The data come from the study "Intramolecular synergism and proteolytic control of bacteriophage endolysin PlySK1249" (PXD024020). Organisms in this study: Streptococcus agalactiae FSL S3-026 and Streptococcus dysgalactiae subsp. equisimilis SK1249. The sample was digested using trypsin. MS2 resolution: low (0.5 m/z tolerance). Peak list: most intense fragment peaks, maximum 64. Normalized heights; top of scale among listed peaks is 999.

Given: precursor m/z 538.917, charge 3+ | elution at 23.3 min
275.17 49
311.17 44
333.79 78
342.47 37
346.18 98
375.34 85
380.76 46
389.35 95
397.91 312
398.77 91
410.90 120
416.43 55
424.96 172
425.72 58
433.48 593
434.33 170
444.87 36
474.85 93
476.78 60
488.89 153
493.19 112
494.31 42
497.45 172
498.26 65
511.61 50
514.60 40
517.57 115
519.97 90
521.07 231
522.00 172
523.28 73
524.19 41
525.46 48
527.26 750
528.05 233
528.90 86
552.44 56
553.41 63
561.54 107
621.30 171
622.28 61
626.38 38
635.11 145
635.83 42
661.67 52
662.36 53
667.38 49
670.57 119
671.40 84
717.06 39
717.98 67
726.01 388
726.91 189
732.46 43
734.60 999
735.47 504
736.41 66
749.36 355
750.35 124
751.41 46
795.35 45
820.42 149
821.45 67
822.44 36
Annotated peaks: 433.48 b8²⁺, 497.45 y9²⁺, 561.54 y10²⁺, 621.30 y5, 726.01 b13-H2O²⁺ or y13²⁺, 734.60 b13²⁺
Putative peptide: YTDNKEGGEETPFK
ID confidence: strong, 90%
Modifications: none
Calculated monoisotopic mass: 1613.7209 Da
Explained intensity: 27%
Backbone bonds with an ion: 5 of 13
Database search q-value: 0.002
Cleavage: one end was not made by the enzyme
Order not shown by the fragments: Y1-N4, E6-G8, E10-F13